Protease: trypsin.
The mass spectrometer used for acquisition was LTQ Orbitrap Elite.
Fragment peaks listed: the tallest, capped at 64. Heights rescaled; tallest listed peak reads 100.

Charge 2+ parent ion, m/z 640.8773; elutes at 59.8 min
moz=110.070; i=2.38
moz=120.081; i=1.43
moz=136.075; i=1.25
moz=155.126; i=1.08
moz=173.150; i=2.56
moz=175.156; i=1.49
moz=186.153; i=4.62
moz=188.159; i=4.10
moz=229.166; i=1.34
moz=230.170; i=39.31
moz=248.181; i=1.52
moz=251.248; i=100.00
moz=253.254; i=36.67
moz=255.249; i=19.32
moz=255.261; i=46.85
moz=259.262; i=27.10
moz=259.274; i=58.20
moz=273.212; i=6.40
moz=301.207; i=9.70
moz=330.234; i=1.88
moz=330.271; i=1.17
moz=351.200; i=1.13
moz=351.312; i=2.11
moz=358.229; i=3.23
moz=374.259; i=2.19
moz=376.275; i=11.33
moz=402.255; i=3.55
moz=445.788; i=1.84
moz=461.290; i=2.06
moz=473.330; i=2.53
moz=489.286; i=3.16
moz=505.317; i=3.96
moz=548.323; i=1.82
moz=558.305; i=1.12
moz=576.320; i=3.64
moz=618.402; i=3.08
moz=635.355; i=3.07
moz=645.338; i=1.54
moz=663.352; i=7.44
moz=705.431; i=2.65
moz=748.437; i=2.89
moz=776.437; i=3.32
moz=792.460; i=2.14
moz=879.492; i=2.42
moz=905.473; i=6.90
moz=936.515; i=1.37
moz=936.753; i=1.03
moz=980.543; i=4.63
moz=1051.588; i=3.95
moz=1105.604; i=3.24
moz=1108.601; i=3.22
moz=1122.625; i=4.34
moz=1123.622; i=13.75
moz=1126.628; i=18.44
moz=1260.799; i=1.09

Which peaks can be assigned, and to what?
ion	m/z
y1 +K(+229.16)	376.275
y2 +E	505.317
y3 +L	618.402
y4 +S	705.431
y5 +S	792.460
y6 +S	879.492
y7 +T	980.543
b1 +(+229.16)-A	301.207
b2 +T	402.255
b3 +S	489.286
b4 +S	576.320
b5 +S	663.352
b6 +L	776.437
b7 +E	905.473
b4-H2O	558.305
b5-H2O	645.338
a1	273.212
a2	374.259
a3	461.290
a4	548.323
a5	635.355
a6	748.437
cleaved tag	230.170

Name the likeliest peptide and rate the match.
#1 (+229.16)-ATSSSLEK(+229.16) [firm]

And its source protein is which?
Actin beta/gamma 1 (MGAL_10B046341, A0A8B6ERS1), residues 232 to 239.